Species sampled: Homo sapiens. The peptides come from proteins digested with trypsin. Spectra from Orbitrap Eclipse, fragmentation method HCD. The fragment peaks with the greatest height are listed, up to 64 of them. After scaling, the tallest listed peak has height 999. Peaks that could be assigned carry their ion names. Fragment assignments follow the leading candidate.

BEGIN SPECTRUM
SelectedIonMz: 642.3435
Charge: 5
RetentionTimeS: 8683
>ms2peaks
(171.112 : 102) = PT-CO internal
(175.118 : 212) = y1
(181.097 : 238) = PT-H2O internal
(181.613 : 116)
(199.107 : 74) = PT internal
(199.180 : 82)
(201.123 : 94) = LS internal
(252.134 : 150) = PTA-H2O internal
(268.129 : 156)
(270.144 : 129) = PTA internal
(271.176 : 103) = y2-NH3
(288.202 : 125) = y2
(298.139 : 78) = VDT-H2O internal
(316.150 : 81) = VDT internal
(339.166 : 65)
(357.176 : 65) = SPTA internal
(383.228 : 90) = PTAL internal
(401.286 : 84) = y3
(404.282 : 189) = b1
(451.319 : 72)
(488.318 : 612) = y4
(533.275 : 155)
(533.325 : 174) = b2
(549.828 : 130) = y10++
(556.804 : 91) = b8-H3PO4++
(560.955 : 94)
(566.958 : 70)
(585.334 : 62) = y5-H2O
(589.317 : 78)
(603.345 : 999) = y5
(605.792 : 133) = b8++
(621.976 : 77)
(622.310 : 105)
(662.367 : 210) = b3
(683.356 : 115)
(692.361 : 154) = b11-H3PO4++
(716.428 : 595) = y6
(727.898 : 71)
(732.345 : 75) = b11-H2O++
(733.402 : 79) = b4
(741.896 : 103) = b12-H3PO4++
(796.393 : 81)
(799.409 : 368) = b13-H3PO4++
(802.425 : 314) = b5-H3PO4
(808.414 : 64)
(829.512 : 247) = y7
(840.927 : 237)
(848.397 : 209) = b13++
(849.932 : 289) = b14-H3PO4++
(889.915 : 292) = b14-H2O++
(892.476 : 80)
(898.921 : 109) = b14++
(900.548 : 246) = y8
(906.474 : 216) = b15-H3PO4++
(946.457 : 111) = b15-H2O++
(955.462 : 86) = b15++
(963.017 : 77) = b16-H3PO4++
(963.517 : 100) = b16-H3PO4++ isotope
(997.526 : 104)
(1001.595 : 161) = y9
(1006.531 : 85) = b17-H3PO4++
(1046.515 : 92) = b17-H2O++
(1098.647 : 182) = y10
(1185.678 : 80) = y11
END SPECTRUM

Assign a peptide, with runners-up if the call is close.
(+304.21)-VEEAS(+79.97)PGRPSSVDTLLSPTALIDSILR
Assignment confidence: high, 99%